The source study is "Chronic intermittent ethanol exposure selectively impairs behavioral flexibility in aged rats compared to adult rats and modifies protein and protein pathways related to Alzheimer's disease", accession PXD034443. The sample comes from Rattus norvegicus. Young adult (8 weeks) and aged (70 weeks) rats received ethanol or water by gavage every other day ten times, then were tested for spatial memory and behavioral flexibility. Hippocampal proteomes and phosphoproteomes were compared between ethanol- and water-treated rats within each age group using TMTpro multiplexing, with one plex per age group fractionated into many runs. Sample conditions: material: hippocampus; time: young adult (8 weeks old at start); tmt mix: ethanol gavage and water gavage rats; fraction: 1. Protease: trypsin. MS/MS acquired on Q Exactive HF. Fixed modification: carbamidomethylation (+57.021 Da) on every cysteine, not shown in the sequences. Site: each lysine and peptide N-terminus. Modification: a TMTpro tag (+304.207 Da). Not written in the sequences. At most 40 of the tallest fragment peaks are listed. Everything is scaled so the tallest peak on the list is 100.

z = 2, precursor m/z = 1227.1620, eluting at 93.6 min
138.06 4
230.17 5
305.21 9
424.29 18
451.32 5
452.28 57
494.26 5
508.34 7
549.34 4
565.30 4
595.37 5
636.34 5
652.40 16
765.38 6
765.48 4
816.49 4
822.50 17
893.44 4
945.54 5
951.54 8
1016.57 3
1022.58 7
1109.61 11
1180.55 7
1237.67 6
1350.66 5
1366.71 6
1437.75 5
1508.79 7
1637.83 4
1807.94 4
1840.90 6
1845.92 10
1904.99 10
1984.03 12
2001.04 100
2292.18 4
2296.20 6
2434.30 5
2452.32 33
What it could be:
1) FPPGLEAAEQSAEGLGSGK 99%
PTMs: only the fixed ones | Elemental formula: C96[13C]14H175N23[15N]4O35 | Explained intensity: 55% | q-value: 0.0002
Annotated peaks:
451.32,y1+
508.34,y2+
595.37,y3+
652.40,y4+
765.48,y5+
822.50,y6+
951.54,y7+
1022.58,y8+
1109.61,y9+
1237.67,y10+
1366.71,y11+
1437.75,y12+
1508.79,y13+
1637.83,y14+
1807.94,y16+
1904.99,y17+
452.28,b1+
549.34,b2+
816.49,b5+
945.54,b6+
1016.57,b7+
1984.03,y18-H2O+
424.29,a1+
494.26,int(PPGLE)
565.30,int(PPGLEA)
305.21,intact tag